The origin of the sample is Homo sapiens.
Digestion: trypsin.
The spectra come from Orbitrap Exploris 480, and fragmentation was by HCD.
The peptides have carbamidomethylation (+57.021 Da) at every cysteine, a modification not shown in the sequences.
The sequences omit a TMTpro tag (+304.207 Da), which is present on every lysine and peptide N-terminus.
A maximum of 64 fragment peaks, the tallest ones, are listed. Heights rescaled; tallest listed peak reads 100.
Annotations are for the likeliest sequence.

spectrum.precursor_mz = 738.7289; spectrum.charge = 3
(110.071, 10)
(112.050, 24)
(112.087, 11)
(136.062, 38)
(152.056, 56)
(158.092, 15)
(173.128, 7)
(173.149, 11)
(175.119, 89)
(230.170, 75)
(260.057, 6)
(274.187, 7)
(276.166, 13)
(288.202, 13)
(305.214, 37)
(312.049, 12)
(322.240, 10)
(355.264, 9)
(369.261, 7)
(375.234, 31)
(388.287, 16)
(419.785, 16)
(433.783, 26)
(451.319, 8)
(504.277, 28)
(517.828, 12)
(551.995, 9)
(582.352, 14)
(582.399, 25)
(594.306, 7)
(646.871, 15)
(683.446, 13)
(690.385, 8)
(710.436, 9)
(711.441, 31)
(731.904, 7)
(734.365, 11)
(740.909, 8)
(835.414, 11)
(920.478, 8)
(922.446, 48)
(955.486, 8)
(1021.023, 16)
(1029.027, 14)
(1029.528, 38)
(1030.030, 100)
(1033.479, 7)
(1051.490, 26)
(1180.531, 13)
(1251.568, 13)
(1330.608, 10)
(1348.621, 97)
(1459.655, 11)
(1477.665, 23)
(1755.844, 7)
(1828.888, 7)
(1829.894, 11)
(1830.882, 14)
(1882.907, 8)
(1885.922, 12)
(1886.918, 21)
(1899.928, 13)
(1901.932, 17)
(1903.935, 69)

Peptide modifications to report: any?
No modification to report.

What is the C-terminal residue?
Arginine (R).

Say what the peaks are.
- y1, 175.119
- y2, 288.202
- y3, 375.234
- y4, 504.277
- y6, 734.365
- y7, 835.414
- y8, 922.446
- y9, 1051.490
- y10, 1180.531
- y11, 1251.568
- y12, 1348.621
- y13, 1477.665
- b1²⁺, 369.261
- b2²⁺, 433.783
- b4²⁺, 517.828
- b5²⁺, 582.352
- b6²⁺, 646.871
- b7²⁺, 690.385
- b8²⁺, 740.909
- b11²⁺, 920.478
- y1-NH3, 158.092
- y9-H2O, 1033.479
- y12-H2O, 1330.608
- y13-H2O, 1459.655
- b8-H2O²⁺, 731.904
- b12-NH3²⁺, 955.486
- Imm-R-NH3, 112.087
- cleaved tag, 305.214

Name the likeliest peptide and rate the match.
KEPAEESTTEESLR [high]

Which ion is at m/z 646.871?
You are looking at b6²⁺ at m/z 646.871, which corresponds to the first 6 residues (KEPAEE), charge 2+.